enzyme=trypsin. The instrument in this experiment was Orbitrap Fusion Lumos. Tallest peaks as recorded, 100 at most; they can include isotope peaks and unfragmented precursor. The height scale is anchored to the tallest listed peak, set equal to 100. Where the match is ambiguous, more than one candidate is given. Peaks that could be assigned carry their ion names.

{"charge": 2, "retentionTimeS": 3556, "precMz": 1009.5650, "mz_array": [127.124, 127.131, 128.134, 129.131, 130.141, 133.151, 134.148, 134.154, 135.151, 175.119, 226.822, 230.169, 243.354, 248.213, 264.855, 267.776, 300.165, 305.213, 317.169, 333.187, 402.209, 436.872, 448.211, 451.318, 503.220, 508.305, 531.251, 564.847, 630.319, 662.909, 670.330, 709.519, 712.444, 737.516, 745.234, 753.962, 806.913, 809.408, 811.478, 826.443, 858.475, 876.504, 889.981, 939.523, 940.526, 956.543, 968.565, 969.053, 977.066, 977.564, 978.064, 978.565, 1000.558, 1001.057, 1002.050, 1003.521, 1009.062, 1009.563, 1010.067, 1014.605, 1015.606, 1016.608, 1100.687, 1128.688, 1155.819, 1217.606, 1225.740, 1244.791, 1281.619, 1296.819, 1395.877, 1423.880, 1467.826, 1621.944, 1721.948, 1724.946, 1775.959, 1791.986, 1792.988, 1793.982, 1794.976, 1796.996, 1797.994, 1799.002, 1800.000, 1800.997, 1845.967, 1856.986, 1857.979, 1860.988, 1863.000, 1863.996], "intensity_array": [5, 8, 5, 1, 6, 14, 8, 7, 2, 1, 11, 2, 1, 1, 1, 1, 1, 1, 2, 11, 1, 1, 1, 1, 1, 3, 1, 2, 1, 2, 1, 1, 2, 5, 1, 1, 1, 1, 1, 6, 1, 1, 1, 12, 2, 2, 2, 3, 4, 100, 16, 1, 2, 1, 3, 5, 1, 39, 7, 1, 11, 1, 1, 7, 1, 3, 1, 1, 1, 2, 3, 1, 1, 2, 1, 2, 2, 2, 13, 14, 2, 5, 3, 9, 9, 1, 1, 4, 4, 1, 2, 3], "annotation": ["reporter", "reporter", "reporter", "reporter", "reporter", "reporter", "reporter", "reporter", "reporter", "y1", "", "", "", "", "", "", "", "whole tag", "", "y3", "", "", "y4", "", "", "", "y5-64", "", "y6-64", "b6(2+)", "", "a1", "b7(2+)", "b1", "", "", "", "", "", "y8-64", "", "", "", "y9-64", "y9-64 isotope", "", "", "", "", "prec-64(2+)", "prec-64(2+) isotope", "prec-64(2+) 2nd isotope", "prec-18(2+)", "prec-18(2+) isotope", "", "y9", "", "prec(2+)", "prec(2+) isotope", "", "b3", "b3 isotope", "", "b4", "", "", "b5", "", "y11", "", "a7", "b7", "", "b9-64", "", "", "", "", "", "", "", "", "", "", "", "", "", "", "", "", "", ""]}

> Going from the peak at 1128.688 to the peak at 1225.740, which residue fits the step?
Gap: 97.052 | Match: proline (P) | Residue mass: 97.053

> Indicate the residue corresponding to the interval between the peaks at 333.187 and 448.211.
Observed 115.024, residue mass 115.027, matched to aspartate (D).

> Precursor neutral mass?
The calculation (m/z − 1.00728) × 2 returns 2017.115 Da.

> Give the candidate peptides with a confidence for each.
[TMTpro]-K[TMTpro]YDIPVVM[Oxidation]DSAR (confidence 99%)

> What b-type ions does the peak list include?
b1, b3, b4, b5, b6 and b7.

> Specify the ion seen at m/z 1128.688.
The signal at m/z 1128.688 corresponds to b4, namely the first 4 residues (KYDI), charge 1+.